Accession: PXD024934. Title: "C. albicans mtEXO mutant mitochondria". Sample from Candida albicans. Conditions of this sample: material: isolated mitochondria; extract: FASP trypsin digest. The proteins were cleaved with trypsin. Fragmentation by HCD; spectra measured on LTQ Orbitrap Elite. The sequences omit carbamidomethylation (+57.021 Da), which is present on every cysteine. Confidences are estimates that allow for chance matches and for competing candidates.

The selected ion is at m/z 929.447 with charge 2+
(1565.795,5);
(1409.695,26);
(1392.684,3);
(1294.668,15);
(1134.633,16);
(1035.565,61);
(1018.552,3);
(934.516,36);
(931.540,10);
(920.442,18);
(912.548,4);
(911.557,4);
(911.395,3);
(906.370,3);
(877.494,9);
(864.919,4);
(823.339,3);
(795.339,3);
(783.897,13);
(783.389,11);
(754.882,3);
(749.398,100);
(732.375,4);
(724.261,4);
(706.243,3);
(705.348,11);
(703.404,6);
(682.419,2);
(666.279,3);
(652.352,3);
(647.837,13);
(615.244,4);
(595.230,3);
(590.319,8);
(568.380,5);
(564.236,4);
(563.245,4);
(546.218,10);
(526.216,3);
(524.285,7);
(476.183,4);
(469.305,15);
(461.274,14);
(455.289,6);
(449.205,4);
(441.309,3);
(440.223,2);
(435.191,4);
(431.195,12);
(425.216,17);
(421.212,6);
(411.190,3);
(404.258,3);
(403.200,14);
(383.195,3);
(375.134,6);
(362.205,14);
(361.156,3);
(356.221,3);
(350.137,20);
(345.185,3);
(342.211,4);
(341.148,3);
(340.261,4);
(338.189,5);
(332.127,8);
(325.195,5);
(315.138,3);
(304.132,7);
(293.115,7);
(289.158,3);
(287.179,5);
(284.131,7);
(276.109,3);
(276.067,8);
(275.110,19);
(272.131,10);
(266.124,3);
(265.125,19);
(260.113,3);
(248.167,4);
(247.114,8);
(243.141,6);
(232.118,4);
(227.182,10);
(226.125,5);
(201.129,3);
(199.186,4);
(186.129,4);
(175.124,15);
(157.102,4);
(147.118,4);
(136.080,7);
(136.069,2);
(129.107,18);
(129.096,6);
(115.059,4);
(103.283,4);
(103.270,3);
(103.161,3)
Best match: EYGVDCVTGKPQVSYR
Match confidence: near certain
PTMs: only the fixed ones | Molecular formula: C80H124N22O27S | Calculated monoisotopic mass: 1856.8727 Da | Matched intensity: 57% | Cleavages seen: 13 of 15 | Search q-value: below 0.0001 | Taxon: Candida albicans | Neutral mass: 1856.879 Da | Residues the ladder does not order: S14-R16
Assigned peaks:
* 749.398 = y6
* 1035.565 = y9
* 934.516 = y8
* 1409.695 = y12
* 350.137 = b3
* 920.442 = prec-H2O++
* 425.216 = y3
* 1134.633 = y10
* 1294.668 = y11
* 783.897 = y14++ isotope
* 647.837 = y11++
* 431.195 = b4-H2O
* 783.389 = y14++
* 705.348 = y12++
* 546.218 = b5-H2O
* 877.494 = y7
* 332.127 = b3-H2O
* 276.067 = internal DC
* 293.115 = b2
* 524.285 = y4
* 421.212 = a4
* 375.134 = internal VDC
* 1565.795 = y14
* 449.205 = b4
* 435.191 = internal YGVD
* 564.236 = b5
* 724.261 = b6
* 732.375 = y6-NH3
* 476.183 = internal DCVT
* 864.919 = y15++
* 754.882 = y13++
* 823.339 = b7
* 361.156 = internal CVT
* 906.370 = b8-H2O
* 795.339 = a7
* 652.352 = y5